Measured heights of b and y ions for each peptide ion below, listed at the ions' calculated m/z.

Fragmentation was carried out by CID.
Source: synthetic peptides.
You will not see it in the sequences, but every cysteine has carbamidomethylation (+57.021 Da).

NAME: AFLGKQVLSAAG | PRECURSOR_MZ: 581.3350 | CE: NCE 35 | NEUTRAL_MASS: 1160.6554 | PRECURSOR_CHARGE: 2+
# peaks
218.114 | 20 y3; 219.113 | 20 b2; 305.146 | 80 y4; 332.197 | 20 b3; 418.230 | 60 y5; 429.266 | 20 b8^2+; 472.782 | 130 b9^2+; 508.300 | 310 b10^2+; 517.298 | 40 y6; 543.819 | 1000 b11^2+
645.357 | 20 y7; 744.440 | 90 b7; 830.473 | 60 y9; 857.524 | 250 b8; 943.557 | 20 y10; 944.556 | 70 b9; 1015.594 | 60 b10

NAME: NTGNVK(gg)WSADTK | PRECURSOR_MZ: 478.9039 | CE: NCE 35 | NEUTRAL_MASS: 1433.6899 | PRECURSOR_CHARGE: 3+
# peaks
147.113 | 40 y1; 216.098 | 140 b2; 217.616 | 20 y4^2+; 248.160 | 610 y2; 261.132 | 40 y5^2+; 354.172 | 170 y6^2+; 363.187 | 60 y3; 364.688 | 160 b6^2+; 387.162 | 100 b4; 434.225 | 230 y4
457.728 | 390 b7^2+; 486.231 | 120 b5; 501.244 | 40 b8^2+; 521.257 | 480 y5; 524.775 | 60 y8^2+; 536.762 | 30 b9^2+; 581.796 | 70 y9^2+; 594.276 | 170 b10^2+; 610.307 | 1000 y10^2+; 644.799 | 80 b11^2+
660.831 | 290 y11^2+; 707.336 | 760 y6; 728.369 | 60 b6; 914.448 | 10 b7

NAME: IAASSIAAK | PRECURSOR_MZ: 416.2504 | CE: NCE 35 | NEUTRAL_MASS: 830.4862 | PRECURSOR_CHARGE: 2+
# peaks
185.128 | 380 b2; 256.166 | 50 b3; 289.187 | 10 y3; 343.198 | 20 b4; 402.271 | 20 y4; 489.303 | 40 y5; 576.335 | 130 y6; 647.372 | 1000 y7; 718.409 | 170 y8